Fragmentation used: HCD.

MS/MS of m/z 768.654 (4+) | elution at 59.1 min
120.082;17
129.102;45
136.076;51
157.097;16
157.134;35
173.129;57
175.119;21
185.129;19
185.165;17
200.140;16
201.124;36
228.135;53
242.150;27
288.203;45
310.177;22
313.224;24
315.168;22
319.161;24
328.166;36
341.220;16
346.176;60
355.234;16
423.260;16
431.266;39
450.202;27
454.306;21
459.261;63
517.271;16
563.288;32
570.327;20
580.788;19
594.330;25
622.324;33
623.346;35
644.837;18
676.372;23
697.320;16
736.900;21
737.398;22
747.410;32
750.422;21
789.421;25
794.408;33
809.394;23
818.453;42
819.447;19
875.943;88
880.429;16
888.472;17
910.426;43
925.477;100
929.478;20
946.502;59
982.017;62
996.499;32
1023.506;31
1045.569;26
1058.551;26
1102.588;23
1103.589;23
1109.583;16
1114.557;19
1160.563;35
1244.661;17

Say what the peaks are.
ion	m/z
y1 +R	175.119
y4 +NVE	517.271
y7 +TYE	910.426
y8 +L	1023.506
y9 +H	1160.563
y9^2	580.788
y10^2 +K	644.837
y12^2 +IA	736.900
y13^2 +D	794.408
y14^2 +Y	875.943
y15^2 +V	925.477
y16^2 +L	982.017
y19^2 +GAL	1102.588
b10	996.499
b11 +L	1109.583
internal GAV	228.135
internal GAL	242.150
internal IAK	313.224
internal VGAL	341.220
internal GALL	355.234
imm. Y	136.076
y12^2 iso1	737.398

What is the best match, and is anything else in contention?
  SAYYRGAVGALLVYDIAKHLTYENVER (0.99)

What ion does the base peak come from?
m/z 925.477 is identified as y15^2, representing the last 15 residues (VYDIAKHLTYENVER), charge 2+.